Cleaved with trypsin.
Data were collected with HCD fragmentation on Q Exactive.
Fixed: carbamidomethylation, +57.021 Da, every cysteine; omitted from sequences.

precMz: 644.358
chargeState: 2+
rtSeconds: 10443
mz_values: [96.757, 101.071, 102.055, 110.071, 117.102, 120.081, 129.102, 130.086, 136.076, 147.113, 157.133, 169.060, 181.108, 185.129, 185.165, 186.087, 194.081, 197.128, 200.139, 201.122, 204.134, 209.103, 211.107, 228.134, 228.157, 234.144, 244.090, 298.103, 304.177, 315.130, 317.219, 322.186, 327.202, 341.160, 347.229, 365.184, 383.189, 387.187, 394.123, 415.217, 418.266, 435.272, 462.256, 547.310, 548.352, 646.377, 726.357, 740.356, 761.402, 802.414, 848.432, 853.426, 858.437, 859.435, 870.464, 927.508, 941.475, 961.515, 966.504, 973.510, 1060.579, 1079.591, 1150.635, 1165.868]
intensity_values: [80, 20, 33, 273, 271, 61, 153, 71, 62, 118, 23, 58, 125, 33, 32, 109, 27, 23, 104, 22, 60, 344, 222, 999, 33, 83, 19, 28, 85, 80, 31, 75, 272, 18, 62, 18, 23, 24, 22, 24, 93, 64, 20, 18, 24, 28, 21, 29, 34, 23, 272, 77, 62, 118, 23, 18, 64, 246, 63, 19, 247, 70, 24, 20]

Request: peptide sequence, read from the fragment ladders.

For the precursor at m/z 644.358 in charge state 2+, the neutral mass is 1286.701 Da.

y series read C-terminus first; origin at water plus a proton (19.018):
y1 147.113: +128.095 = K
y2 204.134: +57.021 = G
y3 317.219: +113.085 = L/I
y4 418.266: +101.047 = T
y5 547.310: +129.044 = E
y6 646.377: +99.067 = V
y7 761.402: +115.025 = D
y8 848.432: +87.030 = S
y9 961.515: +113.083 = L/I
y10 1060.579: +99.064 = V
Remaining mass between the last y ion and MH+: 227.13 = possibly A + R, or L/I + N, or Q + V

b ladder from the N-terminus, baseline proton = 1.007:
b2 228.134: +227.127 = possibly A + R, or L/I + N, or Q + V
b3 327.202: +99.068 = V

Result: (227.127 Da)VLSDVETLGK, incomplete where a mass is shown. L stands for leucine or isoleucine, which have the same mass.

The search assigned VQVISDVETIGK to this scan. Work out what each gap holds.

- VQ: calculated 227.127, observed 227.127
Whole peptide: calculated 1286.708 Da, measured 1286.701.

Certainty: 90%
Ion assignments: imm Q at 101.071, imm E at 102.055, y1-H2O at 129.102, y1-NH3 at 130.086, y1 at 147.113, a2 at 200.139, internal IS at 201.122, y2 at 204.134, b2-NH3 at 211.107, b2 at 228.134, y3 at 317.219, b3 at 327.202, internal VISD at 415.217, y4 at 418.266, y5 at 547.310, y6 at 646.377, y7 at 761.402, y8 at 848.432, b8-NH3 at 853.426, y9 at 961.515, y10 at 1060.579